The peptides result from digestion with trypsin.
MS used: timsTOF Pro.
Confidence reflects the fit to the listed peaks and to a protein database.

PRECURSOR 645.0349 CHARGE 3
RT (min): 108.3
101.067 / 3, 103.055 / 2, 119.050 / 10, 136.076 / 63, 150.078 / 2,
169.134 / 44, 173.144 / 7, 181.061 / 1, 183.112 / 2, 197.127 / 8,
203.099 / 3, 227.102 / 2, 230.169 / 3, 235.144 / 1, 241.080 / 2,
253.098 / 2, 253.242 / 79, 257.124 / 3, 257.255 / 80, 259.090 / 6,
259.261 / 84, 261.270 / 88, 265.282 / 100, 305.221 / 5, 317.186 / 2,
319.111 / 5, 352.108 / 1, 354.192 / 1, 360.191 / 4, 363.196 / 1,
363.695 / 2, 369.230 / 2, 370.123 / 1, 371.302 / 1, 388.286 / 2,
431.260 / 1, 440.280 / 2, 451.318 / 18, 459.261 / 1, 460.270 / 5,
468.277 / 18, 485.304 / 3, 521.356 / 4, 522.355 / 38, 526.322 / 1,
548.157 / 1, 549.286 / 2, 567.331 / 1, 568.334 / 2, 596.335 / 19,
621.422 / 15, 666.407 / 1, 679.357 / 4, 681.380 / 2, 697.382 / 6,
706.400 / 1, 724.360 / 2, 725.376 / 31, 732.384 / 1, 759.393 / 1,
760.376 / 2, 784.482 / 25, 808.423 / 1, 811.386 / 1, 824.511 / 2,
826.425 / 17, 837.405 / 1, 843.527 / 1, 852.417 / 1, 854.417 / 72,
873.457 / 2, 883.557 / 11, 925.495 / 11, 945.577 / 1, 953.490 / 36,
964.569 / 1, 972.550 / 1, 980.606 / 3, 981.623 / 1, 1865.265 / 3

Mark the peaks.
451.318 (y(1)); 522.355 (y(2)); 621.422 (y(3)); 784.482 (y(4)); 883.557 (y(5)); 980.606 (y(6)); 468.277 (b(1)); 596.335 (b(2)); 725.376 (b(3)); 854.417 (b(4)); 953.490 (b(5)); 440.280 (a(1)); 568.334 (a(2)); 697.382 (a(3)); 826.425 (a(4)); 925.495 (a(5)); 360.191 (internal PVY); 459.261 (internal VPVY); 136.076 (immonium Y)

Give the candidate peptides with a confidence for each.
(+304.21)-YQEEVPVYVAK(+304.21)
Probability: 99%
Competing matches: none

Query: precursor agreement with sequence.
The calculated m/z comes out at 645.0357, for an error of -1.3 ppm.

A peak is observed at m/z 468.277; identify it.
m/z 468.277 is due to b(1), that is, the first residue (Y), charge 1+.

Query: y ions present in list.
y1, y2, y3, y4, y5 and y6.